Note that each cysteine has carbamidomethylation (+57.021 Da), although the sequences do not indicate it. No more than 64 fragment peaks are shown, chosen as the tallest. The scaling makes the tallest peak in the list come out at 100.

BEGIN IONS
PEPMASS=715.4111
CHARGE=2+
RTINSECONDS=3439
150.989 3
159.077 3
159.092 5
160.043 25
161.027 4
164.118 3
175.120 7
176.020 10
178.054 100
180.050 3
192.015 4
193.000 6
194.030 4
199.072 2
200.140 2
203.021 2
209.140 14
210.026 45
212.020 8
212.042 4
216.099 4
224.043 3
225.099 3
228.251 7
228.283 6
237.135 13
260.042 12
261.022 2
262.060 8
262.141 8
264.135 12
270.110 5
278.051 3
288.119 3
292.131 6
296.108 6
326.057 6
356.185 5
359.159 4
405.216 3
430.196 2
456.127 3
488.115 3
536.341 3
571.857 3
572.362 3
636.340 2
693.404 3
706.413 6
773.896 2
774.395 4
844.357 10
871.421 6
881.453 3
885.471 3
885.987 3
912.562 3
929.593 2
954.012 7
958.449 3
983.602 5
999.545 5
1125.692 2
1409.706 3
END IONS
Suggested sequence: GTEAAATTAVLLRR
ID confidence: good, 90%
Theoretical neutral mass: 1428.8049 Da
Explained intensity: 11%
Cleavages seen: 6 of 13
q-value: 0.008
Observed mass: 1428.808 Da
Peaks accounted for: 175.120 -> y1 | 706.413 -> parent-H2O++ | 270.110 -> b3-H2O | 983.602 -> y9-NH3 | 359.159 -> b4 | 912.562 -> y8-NH3 | 572.362 -> y11++ iso1 | 571.857 -> y11++ | 159.077 -> b2 | 288.119 -> b3 | 536.341 -> y10++ | 929.593 -> y8 | 1125.692 -> y11-NH3 | 430.196 -> b5

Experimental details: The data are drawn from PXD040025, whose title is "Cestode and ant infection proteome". The biological material was derived from Temnothorax nylanderi. Haemolymph in ammonium bicarbonate, reduced (DTT), alkylated (iodoacetamide), LysC/trypsin digested, C18 StageTip; nanoLC 50 cm C18, 90 min gradient, Orbitrap Exploris 480 Top20 DDA with HCD. For digestion, trypsin was used. Method used for fragmentation: HCD.